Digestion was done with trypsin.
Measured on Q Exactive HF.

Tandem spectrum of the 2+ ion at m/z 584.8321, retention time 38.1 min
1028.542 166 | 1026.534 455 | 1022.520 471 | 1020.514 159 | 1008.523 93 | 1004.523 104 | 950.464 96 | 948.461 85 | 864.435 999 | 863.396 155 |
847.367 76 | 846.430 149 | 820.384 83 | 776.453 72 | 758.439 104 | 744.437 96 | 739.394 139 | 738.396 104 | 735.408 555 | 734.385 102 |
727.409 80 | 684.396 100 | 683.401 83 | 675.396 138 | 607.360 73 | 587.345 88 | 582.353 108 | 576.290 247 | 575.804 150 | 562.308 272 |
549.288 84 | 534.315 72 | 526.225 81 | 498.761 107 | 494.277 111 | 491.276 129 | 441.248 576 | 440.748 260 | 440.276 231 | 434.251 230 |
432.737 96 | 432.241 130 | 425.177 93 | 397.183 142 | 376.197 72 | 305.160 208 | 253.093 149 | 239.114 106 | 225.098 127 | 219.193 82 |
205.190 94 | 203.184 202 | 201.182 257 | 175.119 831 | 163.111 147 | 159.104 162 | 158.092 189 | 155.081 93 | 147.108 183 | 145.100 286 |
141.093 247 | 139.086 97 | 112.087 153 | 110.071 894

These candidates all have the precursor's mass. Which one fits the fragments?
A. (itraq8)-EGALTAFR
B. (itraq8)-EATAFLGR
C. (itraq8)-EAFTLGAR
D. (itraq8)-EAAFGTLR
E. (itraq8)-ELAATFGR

(itraq8)-EGALTAFR (A). Matched b and y ions per candidate: 9 for A, 3 for B, 3 for C, 3 for D and 3 for E.

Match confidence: 99%
Marked peaks: {"112.09": "R-NH3 immonium", "158.09": "y1-NH3", "175.12": "y1", "305.16": "y2-NH3", "376.20": "y3-NH3", "434.25": "b1", "491.28": "b2", "494.28": "y4", "534.32": "a3", "562.31": "b3", "607.36": "y5", "675.40": "b4", "735.41": "y7", "758.44": "b5-H2O", "776.45": "b5"}